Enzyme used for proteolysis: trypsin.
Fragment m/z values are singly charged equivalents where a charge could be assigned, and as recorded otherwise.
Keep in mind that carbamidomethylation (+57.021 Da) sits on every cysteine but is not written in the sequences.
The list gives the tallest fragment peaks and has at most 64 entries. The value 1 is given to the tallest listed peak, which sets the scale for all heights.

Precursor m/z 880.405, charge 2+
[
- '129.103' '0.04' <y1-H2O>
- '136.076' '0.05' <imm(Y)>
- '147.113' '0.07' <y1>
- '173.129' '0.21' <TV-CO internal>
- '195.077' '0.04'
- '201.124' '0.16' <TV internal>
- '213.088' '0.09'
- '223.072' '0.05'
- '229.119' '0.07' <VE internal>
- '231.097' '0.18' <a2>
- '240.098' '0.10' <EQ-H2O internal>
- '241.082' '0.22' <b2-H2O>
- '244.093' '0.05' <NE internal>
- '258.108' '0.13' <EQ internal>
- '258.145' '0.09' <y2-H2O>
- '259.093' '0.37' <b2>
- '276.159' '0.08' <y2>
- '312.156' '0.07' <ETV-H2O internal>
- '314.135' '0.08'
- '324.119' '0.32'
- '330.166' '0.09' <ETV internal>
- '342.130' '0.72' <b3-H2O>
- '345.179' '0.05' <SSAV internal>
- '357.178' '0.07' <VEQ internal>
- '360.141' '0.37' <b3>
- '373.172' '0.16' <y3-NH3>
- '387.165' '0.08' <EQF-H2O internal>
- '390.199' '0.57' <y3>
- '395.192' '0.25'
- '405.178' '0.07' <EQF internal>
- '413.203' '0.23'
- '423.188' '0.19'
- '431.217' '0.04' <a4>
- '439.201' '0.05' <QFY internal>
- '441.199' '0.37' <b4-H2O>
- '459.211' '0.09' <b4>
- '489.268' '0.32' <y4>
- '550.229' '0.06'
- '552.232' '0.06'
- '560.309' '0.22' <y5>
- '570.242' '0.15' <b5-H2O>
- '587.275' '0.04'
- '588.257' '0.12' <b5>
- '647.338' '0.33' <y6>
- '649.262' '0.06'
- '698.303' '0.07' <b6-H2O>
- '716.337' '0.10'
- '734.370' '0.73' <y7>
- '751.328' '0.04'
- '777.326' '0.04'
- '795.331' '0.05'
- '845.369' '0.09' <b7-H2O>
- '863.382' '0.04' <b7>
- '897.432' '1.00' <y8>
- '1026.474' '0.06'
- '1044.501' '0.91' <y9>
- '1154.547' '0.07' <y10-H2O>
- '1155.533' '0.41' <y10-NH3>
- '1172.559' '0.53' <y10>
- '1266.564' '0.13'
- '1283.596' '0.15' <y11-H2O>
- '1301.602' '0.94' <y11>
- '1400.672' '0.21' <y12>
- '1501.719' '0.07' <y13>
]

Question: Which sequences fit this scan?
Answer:
- EETVEQFYSSAVNEK - confident

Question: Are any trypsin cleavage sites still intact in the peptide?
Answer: No site was missed.